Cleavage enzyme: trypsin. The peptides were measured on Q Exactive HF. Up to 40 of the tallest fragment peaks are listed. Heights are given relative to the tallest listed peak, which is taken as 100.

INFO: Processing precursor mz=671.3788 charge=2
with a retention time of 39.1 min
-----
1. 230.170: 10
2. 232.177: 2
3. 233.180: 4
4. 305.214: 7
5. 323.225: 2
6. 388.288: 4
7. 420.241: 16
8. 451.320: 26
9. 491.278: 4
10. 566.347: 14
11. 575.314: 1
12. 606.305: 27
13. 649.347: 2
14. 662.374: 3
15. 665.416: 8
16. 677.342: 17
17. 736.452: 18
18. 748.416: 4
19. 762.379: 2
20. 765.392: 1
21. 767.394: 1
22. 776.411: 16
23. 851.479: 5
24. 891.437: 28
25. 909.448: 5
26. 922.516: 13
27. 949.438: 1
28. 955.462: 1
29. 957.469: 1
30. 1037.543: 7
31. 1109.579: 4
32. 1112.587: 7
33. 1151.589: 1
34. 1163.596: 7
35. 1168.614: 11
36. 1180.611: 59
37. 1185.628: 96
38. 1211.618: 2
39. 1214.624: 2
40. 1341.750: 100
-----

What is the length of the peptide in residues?
Residues: 7.

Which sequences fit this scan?
[TMTpro]-DADAVDK[TMTpro], 99%

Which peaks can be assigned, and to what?
305.214 whole tag, 420.241 b1, 451.320 y1, 491.278 b2, 566.347 y2, 606.305 b3, 649.347 a4, 662.374 prec-H2O(2+), 665.416 y3, 677.342 b4, 736.452 y4, 748.416 a5, 776.411 b5, 851.479 y5, 891.437 b6, 922.516 y6, 1341.750 prec

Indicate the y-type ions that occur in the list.
y1, y2, y3, y4, y5 and y6.